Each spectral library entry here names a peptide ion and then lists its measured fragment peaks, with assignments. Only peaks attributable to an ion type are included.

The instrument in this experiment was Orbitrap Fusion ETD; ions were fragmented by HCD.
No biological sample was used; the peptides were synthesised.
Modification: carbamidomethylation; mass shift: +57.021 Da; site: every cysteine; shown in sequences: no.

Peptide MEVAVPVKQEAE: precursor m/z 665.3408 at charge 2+
104.05 7 immonium M
148.06 7 y1
169.13 4 internal VP-CO
171.11 6 internal VA
197.13 4 internal VP
219.10 5 y2
233.10 12 a2
261.09 46 b2
270.18 4 internal VAV
300.16 6 internal EVA
325.22 9 internal PVK
360.16 34 b3
399.22 7 internal EVAV
403.20 8 a4
431.20 45 b4
453.28 8 internal PVKQ
476.20 4 y4
502.27 9 a5
530.27 9 b5
582.32 15 internal PVKQE
604.29 12 y5
653.36 20 internal PVKQEA
782.41 6 y7-H2O
783.40 4 y7-H2O M+1
800.42 100 y7
899.49 13 y8
970.52 11 y9
1069.59 7 y10
Posterior probability: 99%

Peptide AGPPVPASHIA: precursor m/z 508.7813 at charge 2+
101.07 7 a2
110.07 30 immonium H
127.09 9 internal GP-CO
129.07 7 b2
155.08 9 internal GP
169.13 7 internal PV-CO
197.13 7 internal PV
203.14 6 y2
226.12 12 b3
251.15 6 internal HI
294.18 8 internal PPV
393.19 9 internal PASH
394.25 7 a5
422.24 14 b5
444.75 100 y9(2+)
506.27 14 internal PASHI
589.31 7 internal PVPASH
595.32 59 y6
694.39 6 y7
791.45 42 y8
Posterior probability: 99%

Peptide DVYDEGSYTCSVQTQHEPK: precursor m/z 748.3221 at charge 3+
129.10 9 y1-H2O
136.08 55 immonium Y
187.11 100 y3(2+)
215.10 35 b2
244.17 32 y2
251.10 6 internal SY
279.10 16 internal YD
355.20 6 y3-H2O
510.26 6 y4
657.81 14 y11(2+)
782.86 14 y13(2+)
811.37 52 y14(2+)
866.89 6 y15-H2O(2+)
867.41 21 y7
875.89 33 y15(2+)
933.40 49 y16(2+)
1005.94 11 y17-H2O(2+)
1014.93 57 y17(2+)
1053.54 14 y9
1213.56 11 y10
1314.62 12 y11
Posterior probability: 99%

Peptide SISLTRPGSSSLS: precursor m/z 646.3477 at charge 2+
155.08 10 internal PG
173.13 100 a2
201.12 53 b2
270.14 11 b3-H2O
634.30 11 y7
658.38 29 b6
790.40 11 y8
873.44 11 y9-H2O
891.46 34 y9
986.52 21 b10
1073.56 41 b11
1091.57 83 y11
Posterior probability: 99%